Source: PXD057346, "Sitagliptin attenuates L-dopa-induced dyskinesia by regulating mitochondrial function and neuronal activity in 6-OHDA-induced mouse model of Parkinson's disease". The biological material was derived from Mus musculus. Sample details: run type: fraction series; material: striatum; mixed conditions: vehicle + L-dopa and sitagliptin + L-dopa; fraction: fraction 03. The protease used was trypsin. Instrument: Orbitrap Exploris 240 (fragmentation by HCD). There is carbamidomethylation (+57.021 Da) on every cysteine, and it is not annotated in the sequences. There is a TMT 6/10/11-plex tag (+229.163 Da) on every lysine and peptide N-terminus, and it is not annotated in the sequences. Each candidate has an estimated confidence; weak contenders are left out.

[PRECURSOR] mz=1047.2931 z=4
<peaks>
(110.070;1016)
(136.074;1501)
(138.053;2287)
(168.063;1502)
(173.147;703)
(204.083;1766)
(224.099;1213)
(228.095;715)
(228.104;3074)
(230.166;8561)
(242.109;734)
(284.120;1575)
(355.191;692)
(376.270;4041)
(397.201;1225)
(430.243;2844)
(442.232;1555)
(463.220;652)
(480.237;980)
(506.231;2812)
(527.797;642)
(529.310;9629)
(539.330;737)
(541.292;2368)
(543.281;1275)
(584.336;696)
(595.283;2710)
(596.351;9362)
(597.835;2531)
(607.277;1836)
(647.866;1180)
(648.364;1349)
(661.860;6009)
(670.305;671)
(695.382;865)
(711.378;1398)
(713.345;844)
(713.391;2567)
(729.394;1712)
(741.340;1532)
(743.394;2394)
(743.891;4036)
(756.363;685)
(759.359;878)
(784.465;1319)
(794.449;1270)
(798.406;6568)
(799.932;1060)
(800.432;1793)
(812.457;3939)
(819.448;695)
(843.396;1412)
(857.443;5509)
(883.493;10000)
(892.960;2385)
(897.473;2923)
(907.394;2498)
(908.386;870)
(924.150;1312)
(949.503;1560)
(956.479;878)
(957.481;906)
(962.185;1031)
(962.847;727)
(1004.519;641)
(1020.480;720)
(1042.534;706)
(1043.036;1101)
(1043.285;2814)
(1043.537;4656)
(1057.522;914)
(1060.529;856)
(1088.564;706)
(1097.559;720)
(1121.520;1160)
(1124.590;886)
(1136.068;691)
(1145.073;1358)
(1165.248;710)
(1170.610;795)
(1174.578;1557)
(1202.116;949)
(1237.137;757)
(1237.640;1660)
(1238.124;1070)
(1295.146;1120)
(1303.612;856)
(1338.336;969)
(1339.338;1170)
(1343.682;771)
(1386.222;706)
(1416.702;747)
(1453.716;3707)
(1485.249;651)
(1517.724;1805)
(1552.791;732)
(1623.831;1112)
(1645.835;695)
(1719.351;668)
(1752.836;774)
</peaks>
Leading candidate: YSDKELQYIDAISNKQGELENYVSDGYK
Confidence: high
Chemical formula: C176[13C]16H297N39[15N]4O60
Theoretical neutral mass: 4185.1929 Da
Mass error: -11.8 ppm
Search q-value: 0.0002
Protein match: BAR/IMD domain-containing adapter protein 2 (Baiap2, Q8BKX1)
Location: 157-184
Protein's organism: Mus musculus
Neutral mass: 4185.143 Da
Residues the ladder does not order: Y1-D3, K4-E5, S13-K15, Q16-E18
Explained peaks: y1 +K at 376.270, y2 +Y at 539.330, y3 +G at 596.351, y4 +D at 711.378, y5 +S at 798.406, y6 +V at 897.473, y7 +Y at 1060.529, y8 +N at 1174.578, y9 +E at 1303.612, y10 +L at 1416.702, y16^2 at 1145.073, y18^2 +AI at 1237.137, b3 +YSD at 595.283, b5^2 +KE at 541.292, b6^2 +L at 597.835, b7^2 +Q at 661.860, b8^2 +Y at 743.394, b9^2 +I at 799.932, b10^2 +D at 857.443, b11^2 +A at 892.960, b12^2 +I at 949.503, b15^3 +SNK at 819.448, b18^3 +QGE at 924.150, y7-H2O at 1042.534, y16-H2O^2 at 1136.068, precursor-NH3^4 at 1043.036, imm(Y) at 136.074, whole tag at 230.166, b8^2 M+1 at 743.891, b9^2 M+1 at 800.432, precursor-NH3^4 M+1 at 1043.285, precursor-NH3^4 M+2 at 1043.537, y18^2 M+1 at 1237.640